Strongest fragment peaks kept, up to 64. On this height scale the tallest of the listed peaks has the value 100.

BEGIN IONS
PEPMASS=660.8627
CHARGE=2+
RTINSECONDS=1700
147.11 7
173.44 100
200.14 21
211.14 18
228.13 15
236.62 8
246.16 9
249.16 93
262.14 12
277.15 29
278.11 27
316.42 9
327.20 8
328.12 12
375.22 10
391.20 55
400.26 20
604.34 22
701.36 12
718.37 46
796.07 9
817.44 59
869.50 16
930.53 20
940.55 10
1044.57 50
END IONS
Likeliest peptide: LYNLVNTQLDK
Confidence: 0.99
Modified residues: none; Calculated monoisotopic mass: 1319.7085 Da; Precursor error: +1.8 ppm; Explained intensity: 67%; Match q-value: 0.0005; Taxon: Clostridioides difficile; Order not fixed by the main ion series: L1-Y2, T7-Q8
Peak identities:
147.11 → y1
200.14 → int. NL-CO
228.13 → int. NL
249.16 → a2
262.14 → y2
277.15 → b2
278.11 → int. YN
375.22 → y3
391.20 → b3
604.34 → y5
718.37 → y6
817.44 → y7
930.53 → y8
1044.57 → y9

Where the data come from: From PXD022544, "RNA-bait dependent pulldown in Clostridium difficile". The sample comes from Clostridioides difficile 630. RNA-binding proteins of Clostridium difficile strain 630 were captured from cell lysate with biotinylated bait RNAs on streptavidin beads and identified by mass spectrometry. Sample conditions: strain: 630; material: cell lysate; extract: RNA-bait pull-down eluate (streptavidin beads). Digest: trypsin. Instrument and fragmentation method: Orbitrap Fusion, HCD.